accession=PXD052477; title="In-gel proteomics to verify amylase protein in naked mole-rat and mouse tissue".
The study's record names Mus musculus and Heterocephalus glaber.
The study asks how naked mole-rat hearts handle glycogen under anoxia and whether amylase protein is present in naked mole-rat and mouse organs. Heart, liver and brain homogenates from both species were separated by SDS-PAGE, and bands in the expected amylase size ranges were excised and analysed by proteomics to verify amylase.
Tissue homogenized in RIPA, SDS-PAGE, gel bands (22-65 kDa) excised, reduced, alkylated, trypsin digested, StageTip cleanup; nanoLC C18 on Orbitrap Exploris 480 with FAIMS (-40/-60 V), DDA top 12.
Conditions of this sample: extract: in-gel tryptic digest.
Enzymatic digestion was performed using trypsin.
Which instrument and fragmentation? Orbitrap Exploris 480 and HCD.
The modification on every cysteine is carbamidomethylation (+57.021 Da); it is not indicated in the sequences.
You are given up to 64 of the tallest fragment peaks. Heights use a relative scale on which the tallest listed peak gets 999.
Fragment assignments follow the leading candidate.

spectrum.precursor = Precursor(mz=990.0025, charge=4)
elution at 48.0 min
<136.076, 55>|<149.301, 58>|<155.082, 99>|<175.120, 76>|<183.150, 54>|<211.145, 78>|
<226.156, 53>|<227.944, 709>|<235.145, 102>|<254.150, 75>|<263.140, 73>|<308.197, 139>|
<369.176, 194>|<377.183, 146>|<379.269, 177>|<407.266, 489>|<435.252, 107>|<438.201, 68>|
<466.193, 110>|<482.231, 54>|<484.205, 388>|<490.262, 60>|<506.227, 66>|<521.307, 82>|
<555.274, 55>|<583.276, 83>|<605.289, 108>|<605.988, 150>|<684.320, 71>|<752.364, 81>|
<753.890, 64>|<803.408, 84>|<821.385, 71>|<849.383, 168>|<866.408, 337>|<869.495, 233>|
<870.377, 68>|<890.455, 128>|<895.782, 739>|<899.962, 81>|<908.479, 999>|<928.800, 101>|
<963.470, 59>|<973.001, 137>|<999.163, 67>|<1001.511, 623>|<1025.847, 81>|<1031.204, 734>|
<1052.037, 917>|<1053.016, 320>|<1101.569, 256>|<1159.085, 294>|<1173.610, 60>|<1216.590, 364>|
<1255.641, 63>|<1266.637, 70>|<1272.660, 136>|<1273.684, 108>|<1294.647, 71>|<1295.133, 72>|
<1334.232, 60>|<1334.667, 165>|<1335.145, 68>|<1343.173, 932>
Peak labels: {"imm(Y)": 136.076, "int PG": 155.082, "y(1)": 175.120, "int PL-CO": 183.150, "int PL": 211.145, "a(2)": 235.145, "int VPG": 254.150, "b(2)": 263.140, "int PPL": 308.197, "int PGVD": 369.176, "b(3)": 377.183, "int PPLV": 407.266, "y(8) 2+": 435.252, "int PGVDD": 484.205, "b(4)": 490.262, "int YNLD": 506.227, "int PGVDDV": 583.276, "b(5)": 605.289, "y(16) 3+": 605.988, "b(6)": 752.364, "y(14) 2+": 803.408, "b(7)-NH3": 849.383, "b(7)": 866.408, "y(8)": 869.495, "y(25) 3+": 895.782, "y(16)-NH3 2+": 899.962, "y(16) 2+": 908.479, "y(26) 3+": 928.800, "b(8)": 963.470, "y(17) 2+": 973.001, "y(18) 2+": 1001.511, "y(29) 3+": 1031.204, "y(19) 2+": 1052.037, "y(20) 2+": 1101.569, "y(21) 2+": 1159.085, "y(22) 2+": 1216.590, "b(11)-NH3": 1255.641, "b(11)": 1272.660, "y(24) 2+": 1294.647, "y(25)-NH3 2+": 1334.667, "y(25) 2+": 1343.173}
Peptide call: VYNLDFNPPLVPGVDDVTGEPLVQQEHDRPEAVAAR, firm
Modifications: none | Formula: C175H270N48O57 | Bond coverage: 20 of 35 | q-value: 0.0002 | Stretches of unproven order: V1-Y2, P9-L10, G13-V14, P21-L22, V23-D28, R29-A35